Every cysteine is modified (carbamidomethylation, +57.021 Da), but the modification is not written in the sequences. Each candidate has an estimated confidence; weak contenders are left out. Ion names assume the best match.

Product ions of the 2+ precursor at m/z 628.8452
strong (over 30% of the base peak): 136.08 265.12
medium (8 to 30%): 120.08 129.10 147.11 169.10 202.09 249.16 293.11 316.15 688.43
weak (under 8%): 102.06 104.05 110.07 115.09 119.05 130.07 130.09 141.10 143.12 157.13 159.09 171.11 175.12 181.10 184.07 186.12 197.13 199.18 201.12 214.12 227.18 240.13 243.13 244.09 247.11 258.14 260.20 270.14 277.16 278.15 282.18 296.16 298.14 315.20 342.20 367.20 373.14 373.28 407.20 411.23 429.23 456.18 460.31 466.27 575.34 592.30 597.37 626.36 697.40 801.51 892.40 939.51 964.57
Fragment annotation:
147.11 → y1 +K
260.20 → y2 +L
373.28 → y3 +L
460.31 → y4 +S
575.34 → y5 +D
688.43 → y6 +L
801.51 → y7 +L
964.57 → y8 +Y
293.11 → b2 +YE
456.18 → b3 +Y
129.10 → y1-H2O
130.09 → y1-NH3
265.12 → a2
199.18 → int LL-CO
201.12 → int SL
227.18 → int LL
249.16 → int YL-CO
277.16 → int YL
298.14 → int LDS-H2O
316.15 → int LDS
342.20 → int LLD
429.23 → int LLDS
102.06 → immonium E
136.08 → immonium Y
Ranking:
1. YEYLLDSLLK (very strong)
Mods: none
Chemical formula: C60H93N11O18
Mass error: +4.6 ppm
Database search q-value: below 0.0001
Protein: ribonuclease Z (NCU00232, Q7RZX9)
Residues: 574-583
Species: Neurospora crassa

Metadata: The analysed material came from Neurospora crassa. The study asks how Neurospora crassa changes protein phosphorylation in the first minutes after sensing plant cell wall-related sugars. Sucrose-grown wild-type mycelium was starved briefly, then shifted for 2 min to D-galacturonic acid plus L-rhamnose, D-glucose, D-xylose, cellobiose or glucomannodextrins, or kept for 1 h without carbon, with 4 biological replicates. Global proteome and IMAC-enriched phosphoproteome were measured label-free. Experimental condition: strain: FGSC 2489; genotype: wild type; medium: Vogel's salts, pre-grown on 2% sucrose; treatment: D-galacturonic acid + L-rhamnose; dose: 1 mM each; time: 2 minute. Proteins were subjected to digestion with trypsin. Acquired on Q Exactive.